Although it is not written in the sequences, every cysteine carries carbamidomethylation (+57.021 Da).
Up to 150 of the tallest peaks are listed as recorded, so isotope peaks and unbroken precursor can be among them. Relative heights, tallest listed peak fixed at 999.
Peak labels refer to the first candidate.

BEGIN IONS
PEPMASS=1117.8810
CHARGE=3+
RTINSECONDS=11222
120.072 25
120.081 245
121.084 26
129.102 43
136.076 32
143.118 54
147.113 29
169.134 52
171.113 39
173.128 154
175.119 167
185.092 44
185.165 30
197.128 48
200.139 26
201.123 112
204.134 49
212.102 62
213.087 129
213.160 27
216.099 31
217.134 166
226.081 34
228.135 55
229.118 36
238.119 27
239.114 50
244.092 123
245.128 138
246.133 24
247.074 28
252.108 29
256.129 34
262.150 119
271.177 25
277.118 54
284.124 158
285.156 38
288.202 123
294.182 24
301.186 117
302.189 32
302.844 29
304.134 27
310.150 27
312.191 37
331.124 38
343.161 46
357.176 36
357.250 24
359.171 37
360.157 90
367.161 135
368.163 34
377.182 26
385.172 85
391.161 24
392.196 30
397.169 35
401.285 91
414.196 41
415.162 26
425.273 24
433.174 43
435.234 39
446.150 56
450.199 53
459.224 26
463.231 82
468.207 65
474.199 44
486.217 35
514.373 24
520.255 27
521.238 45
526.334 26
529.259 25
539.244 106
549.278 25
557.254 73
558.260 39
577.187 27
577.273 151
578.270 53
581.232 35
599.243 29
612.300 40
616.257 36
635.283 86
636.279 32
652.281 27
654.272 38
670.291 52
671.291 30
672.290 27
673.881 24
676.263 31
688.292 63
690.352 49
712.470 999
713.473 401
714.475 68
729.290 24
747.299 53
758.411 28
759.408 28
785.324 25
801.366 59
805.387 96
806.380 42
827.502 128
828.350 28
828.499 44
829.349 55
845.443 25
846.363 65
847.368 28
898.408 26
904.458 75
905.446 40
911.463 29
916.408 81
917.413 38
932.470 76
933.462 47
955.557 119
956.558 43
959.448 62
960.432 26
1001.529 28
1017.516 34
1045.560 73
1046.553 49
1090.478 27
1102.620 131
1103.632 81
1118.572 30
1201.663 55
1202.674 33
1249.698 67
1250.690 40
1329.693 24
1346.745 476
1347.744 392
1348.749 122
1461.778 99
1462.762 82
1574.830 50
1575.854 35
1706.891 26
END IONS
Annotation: {"120.081": "imm. F", "121.084": "imm. F+i", "143.118": "a2", "171.113": "b2", "175.119": "y1", "185.092": "int. PD-28", "185.165": "int. VL-28", "200.139": "int. IN-28", "201.123": "int. LD-28", "213.087": "int. PD", "213.160": "int. VL", "216.099": "int. NE-28", "217.134": "int. PF-28", "226.081": "int. NE-18", "228.135": "int. IN", "229.118": "int. LD", "244.092": "int. NE", "245.128": "int. PF", "246.133": "int. PF+i", "247.074": "int. DM", "271.177": "y2-17", "284.124": "int. PDA", "285.156": "b3", "288.202": "y2", "294.182": "int. PTL-18", "304.134": "int. TAM", "312.191": "int. PTL", "331.124": "int. NES", "357.176": "int. INE", "360.157": "int. MLD", "385.172": "int. PDAT", "391.161": "int. FQD", "392.196": "int. PFF", "397.169": "b4-17", "401.285": "y3", "414.196": "b4", "415.162": "int. MPDA", "425.273": "int. PTLI", "433.174": "int. SDMV", "446.150": "int. NESD", "459.224": "int. DMVL", "486.217": "int. PDATT", "514.373": "y4", "520.255": "int. PFFQ", "557.254": "int. PDATTA", "558.260": "int. PDATTA+i", "616.257": "b6", "635.283": "int. PFFQD", "673.881": "y11^2", "712.470": "y6", "713.473": "y6+i", "714.475": "y6+2i", "729.290": "b7-18", "747.299": "b7", "827.502": "y7", "828.350": "b8-18", "828.499": "y7+i", "829.349": "b8-17", "846.363": "b8", "847.368": "b8+i", "955.557": "y8", "956.558": "y8+i", "959.448": "b9", "1090.478": "b10", "1102.620": "y9", "1103.632": "y9+i", "1249.698": "y10", "1346.745": "y11", "1347.744": "y11+i", "1348.749": "y11+2i", "1461.778": "y12"}
ID: GINESDMVLMPDATTAMLDPFFQDPTLIIR
Probability correct: 99%
Other candidates: none
Modifications: none
Share of listed intensity explained: 63%
Bond coverage: 19 of 29
Protein: Glutamine synthetase (glnA, B4EZI4)
Position in protein: 60-89
Protein's organism: Proteus mirabilis
Neutral mass: 3350.621 Da
Residues the ladder does not order: G1-I2, S5-D6, P11-L18, P25-T26

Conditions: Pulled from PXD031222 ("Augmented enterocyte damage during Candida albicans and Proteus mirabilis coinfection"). Species listed for the study: Candida albicans and Proteus mirabilis HI4320. Recorded for this sample: strain: HI4320; medium: KBM cell culture medium; treatment: none (unconditioned medium); time: 5 h. The sample was digested using trypsin. Measured on Q Exactive HF.